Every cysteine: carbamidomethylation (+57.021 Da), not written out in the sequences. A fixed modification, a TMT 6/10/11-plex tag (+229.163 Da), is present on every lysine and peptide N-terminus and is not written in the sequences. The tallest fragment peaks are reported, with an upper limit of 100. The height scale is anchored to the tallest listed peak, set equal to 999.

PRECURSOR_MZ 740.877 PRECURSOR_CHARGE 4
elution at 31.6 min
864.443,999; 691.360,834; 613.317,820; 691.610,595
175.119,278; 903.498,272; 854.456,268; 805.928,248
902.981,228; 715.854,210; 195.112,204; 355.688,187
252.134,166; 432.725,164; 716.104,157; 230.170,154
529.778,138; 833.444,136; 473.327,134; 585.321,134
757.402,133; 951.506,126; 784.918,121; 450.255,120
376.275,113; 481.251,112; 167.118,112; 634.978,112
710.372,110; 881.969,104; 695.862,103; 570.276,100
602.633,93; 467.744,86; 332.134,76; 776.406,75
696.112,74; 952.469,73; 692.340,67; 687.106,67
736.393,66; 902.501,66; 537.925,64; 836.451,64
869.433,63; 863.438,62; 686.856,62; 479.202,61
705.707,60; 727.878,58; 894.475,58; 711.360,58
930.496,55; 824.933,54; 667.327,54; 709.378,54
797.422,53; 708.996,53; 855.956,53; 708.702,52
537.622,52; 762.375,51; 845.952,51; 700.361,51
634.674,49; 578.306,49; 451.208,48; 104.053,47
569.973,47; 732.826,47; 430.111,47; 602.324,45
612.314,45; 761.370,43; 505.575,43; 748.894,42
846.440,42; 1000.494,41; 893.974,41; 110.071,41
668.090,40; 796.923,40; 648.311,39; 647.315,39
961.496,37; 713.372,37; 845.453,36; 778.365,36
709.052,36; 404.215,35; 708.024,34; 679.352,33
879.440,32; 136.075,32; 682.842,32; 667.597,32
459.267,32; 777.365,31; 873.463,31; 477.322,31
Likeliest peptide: YGYPPGPPPPPPPPPPRRS[Phospho]PYPDR - 99%
Molecular formula: C134[13C]4H200N34[15N]O36P
Organism: Danio rerio
Precursor neutral mass: 2959.479 Da
Identified fragments: 175.119 y1+, 647.315 y5+, 505.575 y12+++, 537.925 y13+++, 570.276 y14+++, 602.633 y15+++, 634.978 y16+++, 1000.494 y17++, 667.327 y17+++, 450.255 b2+, 613.317 b3+, 710.372 b4+, 864.443 b6+, 961.496 b7+, 757.402 y13-H3PO4++, 805.928 y14-H3PO4++, 854.456 y15-H3PO4++, 902.981 y16-H3PO4++, 951.506 y17-H3PO4++, 846.440 b6-H2O+, 585.321 a3+, 836.451 a6+, 252.134 int PPG, 136.075 imm(Y), 230.170 whole tag

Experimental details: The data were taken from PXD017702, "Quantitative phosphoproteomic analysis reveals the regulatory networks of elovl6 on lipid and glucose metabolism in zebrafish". The sample analysed here came from Danio rerio. Sample conditions: material: liver; extract: IMAC phosphopeptide enrichment; tmt mix: wild type and elovl6 knockout livers. Proteins were subjected to digestion with trypsin. The spectra come from Q Exactive Plus, and fragmentation was by HCD.